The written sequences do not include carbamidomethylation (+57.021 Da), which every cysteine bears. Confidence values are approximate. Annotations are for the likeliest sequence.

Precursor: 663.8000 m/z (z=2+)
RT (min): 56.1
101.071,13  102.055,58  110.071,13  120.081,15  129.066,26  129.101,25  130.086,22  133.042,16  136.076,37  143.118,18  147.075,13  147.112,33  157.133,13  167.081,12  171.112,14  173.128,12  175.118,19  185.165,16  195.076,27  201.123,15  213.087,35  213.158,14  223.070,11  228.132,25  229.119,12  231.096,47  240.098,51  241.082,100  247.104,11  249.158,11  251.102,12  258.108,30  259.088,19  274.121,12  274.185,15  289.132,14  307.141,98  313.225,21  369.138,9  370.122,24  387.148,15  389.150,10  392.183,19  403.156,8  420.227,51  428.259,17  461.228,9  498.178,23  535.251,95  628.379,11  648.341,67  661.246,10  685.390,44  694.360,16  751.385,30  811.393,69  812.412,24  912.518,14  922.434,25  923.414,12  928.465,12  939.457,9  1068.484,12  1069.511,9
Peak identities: 241.082 b2-H2O+ | 307.141 y2+ | 535.251 y4+ | 811.393 y6+ | 648.341 y5+ | 102.055 a1+ | 420.227 y3+ | 240.098 int(EQ-H2O) | 231.096 a2+ | 136.076 Y immonium | 147.112 y1+ | 258.108 int(EQ) | 922.434 y7-NH3+ | 129.101 y1-H2O+ | 370.122 b3-H2O+ | 498.178 b4-H2O+ | 130.086 y1-NH3+ | 259.088 b2+ | 392.183 int(YLD) | 133.042 C(cam) immonium | 201.123 int(LD-CO) | 387.148 int(EEQ) | 289.132 y2-H2O+ | 101.071 Q immonium | 274.121 int(LC) | 229.119 int(LD) | 1068.484 y8+ | 661.246 b5-H2O+ | 939.457 y7+ | 461.228 y7-H2O++ | 369.138 int(EEQ-H2O)
Best match: EEEQYLDLCK (confidence 90%)
Calculated monoisotopic mass: 1325.5809 Da; Error: +3.4 ppm; Explained intensity: 65%; Bond coverage: 8 of 9; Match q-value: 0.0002; Species: Saccharomyces cerevisiae

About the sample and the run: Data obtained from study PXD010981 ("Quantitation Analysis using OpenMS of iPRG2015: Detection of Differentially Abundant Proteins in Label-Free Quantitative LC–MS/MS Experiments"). The sample material stems from Saccharomyces cerevisiae. Benchmark study testing how statistical analysis affects the detection of differentially abundant proteins in label-free LC-MS/MS. Four samples with a constant yeast tryptic digest background were spiked with six proteins at different known amounts, and each sample was analysed in three acquisitions. This project holds the OpenMS analysis exported to mzTab. Conditions of this sample: strain: S288c (ATCC 204508); material: tryptic digest of whole cells with spiked-in protein digests; spike-in mixture: sample 1. The digesting enzyme was trypsin. Tandem mass spectra were obtained on Q Exactive by means of HCD fragmentation.